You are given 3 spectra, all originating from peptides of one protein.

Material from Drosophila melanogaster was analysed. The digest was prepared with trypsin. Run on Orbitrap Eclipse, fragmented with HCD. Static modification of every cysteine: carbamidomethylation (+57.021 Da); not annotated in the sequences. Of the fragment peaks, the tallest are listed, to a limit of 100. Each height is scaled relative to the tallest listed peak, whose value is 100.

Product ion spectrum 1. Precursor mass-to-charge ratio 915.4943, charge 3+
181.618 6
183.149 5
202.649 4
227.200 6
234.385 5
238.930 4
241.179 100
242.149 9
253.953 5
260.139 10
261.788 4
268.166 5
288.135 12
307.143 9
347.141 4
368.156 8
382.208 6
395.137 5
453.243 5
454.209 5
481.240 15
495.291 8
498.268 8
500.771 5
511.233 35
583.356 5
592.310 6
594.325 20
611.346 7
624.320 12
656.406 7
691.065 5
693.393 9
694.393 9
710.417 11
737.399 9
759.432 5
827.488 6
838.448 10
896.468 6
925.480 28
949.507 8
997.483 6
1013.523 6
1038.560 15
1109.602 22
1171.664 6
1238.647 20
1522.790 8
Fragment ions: {"y4": 511.23, "y8": 925.48, "b12": 1109.60, "y11": 1238.65, "b7-NH3": 594.33, "y9": 1038.56, "b6-NH3": 481.24, "y5": 624.32, "b8": 710.42, "y7": 838.45, "y2": 307.14, "internal-GAL": 242.15, "b8-NH3": 693.39, "y6": 737.40, "internal-PLGNL": 495.29, "y14": 1522.79, "b5-NH3": 368.16, "b6": 498.27, "b7": 611.35, "internal-NPLG": 382.21, "internal-PLG": 268.17, "y3": 454.21, "a7": 583.36}
Peptide candidates: {"ANAGALLVTSNPLGNLEALSTLIGFCK": "firm, 98%"}

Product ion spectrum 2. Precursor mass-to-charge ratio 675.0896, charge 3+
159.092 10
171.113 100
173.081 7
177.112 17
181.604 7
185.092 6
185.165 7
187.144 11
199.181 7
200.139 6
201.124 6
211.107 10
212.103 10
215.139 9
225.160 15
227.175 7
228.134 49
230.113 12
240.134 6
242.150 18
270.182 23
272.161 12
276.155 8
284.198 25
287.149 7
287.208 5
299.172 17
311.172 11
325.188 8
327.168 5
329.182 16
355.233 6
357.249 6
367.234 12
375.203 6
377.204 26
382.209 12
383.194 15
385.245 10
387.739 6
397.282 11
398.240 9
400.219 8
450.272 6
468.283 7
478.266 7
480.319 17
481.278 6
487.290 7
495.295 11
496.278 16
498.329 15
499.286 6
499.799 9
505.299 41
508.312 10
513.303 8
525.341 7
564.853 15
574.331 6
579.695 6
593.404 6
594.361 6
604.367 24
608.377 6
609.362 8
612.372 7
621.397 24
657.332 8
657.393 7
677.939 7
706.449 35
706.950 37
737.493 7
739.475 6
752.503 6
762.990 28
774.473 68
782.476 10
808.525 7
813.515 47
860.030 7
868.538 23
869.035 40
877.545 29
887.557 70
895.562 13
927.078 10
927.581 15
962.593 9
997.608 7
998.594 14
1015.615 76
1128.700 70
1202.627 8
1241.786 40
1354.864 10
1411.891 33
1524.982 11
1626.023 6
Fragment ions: {"b2": 171.11, "y9": 1015.62, "y8": 887.56, "y10": 1128.70, "y7": 774.47, "internal-VQ": 228.13, "y15++": 813.52, "y4": 505.30, "y11": 1241.79, "y16-NH3++": 869.04, "y13++ isotope": 706.95, "y13++": 706.45, "y13": 1411.89, "y16++": 877.55, "y14++": 762.99, "y3": 377.20, "internal-LGL": 284.20, "y5": 604.37, "y11++": 621.40, "y16-H2O++": 868.54, "b3": 270.18, "internal-LQ": 242.15, "internal-AVQ": 299.17, "internal-VQT": 329.18, "y10++": 564.85, "y17++ isotope": 927.58, "y9-NH3": 998.59, "b9": 895.56, "internal-QT": 230.11, "internal-TLG": 272.16, "y14": 1524.98, "internal-VQT-H2O": 311.17, "internal-LGLL": 397.28, "internal-TL-CO": 187.14, "b8": 782.48, "y17++": 927.08, "y9++": 508.31, "internal-QT-H2O": 212.10, "internal-TLGL": 385.25, "y12": 1354.86, "y9-NH3++": 499.80, "y18++": 962.59, "b4": 398.24, "internal-TL": 215.14, "internal-AVQT": 400.22, "y2": 276.16, "y6-H2O": 657.39, "y9-H2O": 997.61, "y4-H2O": 487.29, "internal-LL": 227.18, "internal-LL-CO": 199.18, "y12++": 677.94, "b6": 612.37, "y15": 1626.02, "b5-H2O": 481.28, "b5": 499.29, "b6-H2O": 594.36, "y7++": 387.74, "internal-VQ-CO": 200.14, "internal-LLQ": 355.23}
Peptide candidates: {"VAVQTLGLLLQLVAVKTEK": "firm, 99%"}

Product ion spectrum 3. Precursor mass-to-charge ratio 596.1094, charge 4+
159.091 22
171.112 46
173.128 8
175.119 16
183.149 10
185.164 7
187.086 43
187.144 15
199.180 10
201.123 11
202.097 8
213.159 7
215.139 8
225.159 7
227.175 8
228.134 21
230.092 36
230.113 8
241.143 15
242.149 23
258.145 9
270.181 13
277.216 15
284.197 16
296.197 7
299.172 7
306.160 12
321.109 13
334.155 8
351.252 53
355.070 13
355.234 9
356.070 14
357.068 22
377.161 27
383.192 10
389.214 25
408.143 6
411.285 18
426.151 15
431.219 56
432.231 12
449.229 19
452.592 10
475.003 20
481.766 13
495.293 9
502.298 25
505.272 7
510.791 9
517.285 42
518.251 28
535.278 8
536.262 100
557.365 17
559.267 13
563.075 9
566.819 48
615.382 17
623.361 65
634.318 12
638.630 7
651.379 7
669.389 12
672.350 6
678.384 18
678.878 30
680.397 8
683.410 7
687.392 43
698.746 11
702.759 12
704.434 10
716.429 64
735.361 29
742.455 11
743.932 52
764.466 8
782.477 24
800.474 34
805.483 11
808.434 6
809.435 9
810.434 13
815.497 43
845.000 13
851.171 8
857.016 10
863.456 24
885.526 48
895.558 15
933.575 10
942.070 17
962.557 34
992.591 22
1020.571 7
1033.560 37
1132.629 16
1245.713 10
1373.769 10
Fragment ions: {"y11++": 623.36, "y13++": 743.93, "y16++": 885.53, "y10++": 566.82, "b2": 171.11, "y12++": 687.39, "y9++": 517.29, "y9": 1033.56, "y14++": 800.47, "y12-NH3++": 678.88, "y6": 735.36, "b8": 782.48, "y7": 863.46, "y18++": 992.59, "y12-H2O++": 678.38, "y17++": 942.07, "internal-LGL": 284.20, "y10": 1132.63, "y1": 175.12, "b9": 895.56, "y8++": 481.77, "b3": 270.18, "y5": 634.32, "b7": 669.39, "y7++": 432.23, "y12": 1373.77, "y11": 1245.71, "y15++": 857.02, "internal-LLQ": 355.23, "b8-H2O": 764.47, "y4": 505.27, "b7-H2O": 651.38, "internal-AVQ": 299.17}
Peptide candidates: {"VAVQTLGLLLQLVAVKTEKSDR": "firm, 99%"}

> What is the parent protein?
Nucleolar complex protein 1 (Noc1, Q9VTE6).

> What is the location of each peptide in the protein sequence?
ANAGALLVTSNPLGNLEALSTLIGFCK (303-329), VAVQTLGLLLQLVAVKTEK (581-599), VAVQTLGLLLQLVAVKTEKSDR (581-602).

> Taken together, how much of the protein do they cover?
49 of 1174 residues; coverage 4%.